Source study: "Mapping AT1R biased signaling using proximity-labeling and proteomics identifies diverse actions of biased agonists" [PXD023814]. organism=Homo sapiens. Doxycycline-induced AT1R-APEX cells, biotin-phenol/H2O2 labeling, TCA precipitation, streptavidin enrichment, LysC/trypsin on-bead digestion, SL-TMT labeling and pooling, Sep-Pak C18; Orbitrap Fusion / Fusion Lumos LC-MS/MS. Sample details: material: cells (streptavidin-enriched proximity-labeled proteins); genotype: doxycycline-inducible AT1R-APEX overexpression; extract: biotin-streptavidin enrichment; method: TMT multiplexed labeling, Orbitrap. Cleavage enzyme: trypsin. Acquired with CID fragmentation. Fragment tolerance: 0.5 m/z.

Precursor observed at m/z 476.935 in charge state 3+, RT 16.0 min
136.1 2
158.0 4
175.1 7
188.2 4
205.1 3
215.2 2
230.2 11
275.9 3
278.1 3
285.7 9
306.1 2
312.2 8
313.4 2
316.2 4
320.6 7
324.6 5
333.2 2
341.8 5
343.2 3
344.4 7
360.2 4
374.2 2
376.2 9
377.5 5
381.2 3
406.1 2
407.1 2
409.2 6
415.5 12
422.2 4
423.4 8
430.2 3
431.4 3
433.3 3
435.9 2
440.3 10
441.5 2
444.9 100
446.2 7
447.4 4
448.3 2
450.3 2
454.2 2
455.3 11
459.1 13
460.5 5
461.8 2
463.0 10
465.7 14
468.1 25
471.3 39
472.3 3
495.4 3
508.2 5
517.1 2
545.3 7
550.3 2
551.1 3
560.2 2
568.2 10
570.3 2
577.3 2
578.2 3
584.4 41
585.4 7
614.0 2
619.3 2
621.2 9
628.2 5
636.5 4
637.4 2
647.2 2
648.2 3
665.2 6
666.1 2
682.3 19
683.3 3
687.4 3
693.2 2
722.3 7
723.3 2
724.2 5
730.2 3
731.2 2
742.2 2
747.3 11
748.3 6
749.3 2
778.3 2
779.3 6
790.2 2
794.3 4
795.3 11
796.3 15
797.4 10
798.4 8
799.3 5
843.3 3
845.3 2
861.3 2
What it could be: {"[TMT6plex]-LQLYNQQHR": "high"}
PTMs: a TMT 6/10/11-plex tag on the N-terminus; Chemical formula: C60[13C]4H102N19[15N]O17; Monoisotopic mass: 1427.7836 Da; Share of listed intensity explained: 25%; Source protein: Tetraspanin-33 (TSPAN33, Q86UF1); Position in protein: 270-278; Stretches of unproven order: Q7-H8
Matched peaks: 175.1 -> y1 +R; 440.3 -> y3 +QH; 568.2 -> y4 +Q; 682.3 -> y5 +N; 845.3 -> y6 +Y; 423.4 -> y6^2; 343.2 -> b1 +[TMT6plex]-L; 471.3 -> b2 +Q; 584.4 -> b3 +L; 747.3 -> b4 +Y; 136.1 -> immonium Y; 472.3 -> b2+i; 585.4 -> b3+i; 683.3 -> y5+i; 748.3 -> b4+i